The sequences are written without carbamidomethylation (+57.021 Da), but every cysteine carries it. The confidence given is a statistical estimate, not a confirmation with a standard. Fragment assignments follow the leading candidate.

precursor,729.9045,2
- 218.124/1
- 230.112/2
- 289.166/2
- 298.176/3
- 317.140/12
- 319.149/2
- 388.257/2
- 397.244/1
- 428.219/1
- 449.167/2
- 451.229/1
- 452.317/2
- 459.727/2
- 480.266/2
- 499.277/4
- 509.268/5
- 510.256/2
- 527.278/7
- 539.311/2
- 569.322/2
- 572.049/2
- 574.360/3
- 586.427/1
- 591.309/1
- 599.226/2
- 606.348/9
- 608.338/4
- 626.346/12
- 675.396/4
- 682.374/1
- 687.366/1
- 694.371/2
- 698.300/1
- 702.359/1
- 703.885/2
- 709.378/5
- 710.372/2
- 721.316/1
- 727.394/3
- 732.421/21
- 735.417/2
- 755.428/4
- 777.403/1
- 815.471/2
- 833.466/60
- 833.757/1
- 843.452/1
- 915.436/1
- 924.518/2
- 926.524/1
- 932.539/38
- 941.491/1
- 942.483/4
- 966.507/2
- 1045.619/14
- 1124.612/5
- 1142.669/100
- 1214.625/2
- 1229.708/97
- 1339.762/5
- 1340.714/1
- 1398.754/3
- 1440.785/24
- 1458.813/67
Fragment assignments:
- y4, 388.257
- y7, 675.396
- y8, 732.421
- y9, 833.466
- y10, 932.539
- y11, 1045.619
- y12, 1142.669
- y13, 1229.708
- b2, 230.112
- b3, 317.140
- b5, 527.278
- b6, 626.346
- b7, 727.394
- y13-H2O^2, 606.348
- y14-H2O, 1339.762
- b5-H2O, 509.268
- b5-NH3, 510.256
- b6-H2O, 608.338
- b7-H2O, 709.378
- b7-NH3, 710.372
- precursor, 1458.813
- internal-SPI, 298.176
- internal-SPIV, 397.244
- internal-PIVTGT, 569.322
ID: TQSPIVTGTSVVAAK (confident, 99%)
Mods: none
Elemental formula: C63H111N17O22
Monoisotopic mass: 1457.8090 Da
Error: -9.9 ppm
Share of listed intensity explained: 83%
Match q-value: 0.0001
From protein: Proteasome subunit beta (PDIGIT_LOCUS14955, A0A9W4UTG5)
Neutral mass: 1457.794 Da
Termini: one end was not made by the enzyme
Order taken from the database: T1-Q2, T9-V11, V12-K15

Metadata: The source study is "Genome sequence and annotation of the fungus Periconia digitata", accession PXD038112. organism=Periconia digitata. Sample conditions: strain: Y3 (CNCM I-4278); material: mycelium. Proteolysis was carried out with trypsin. Mass spectrometer: timsTOF Pro.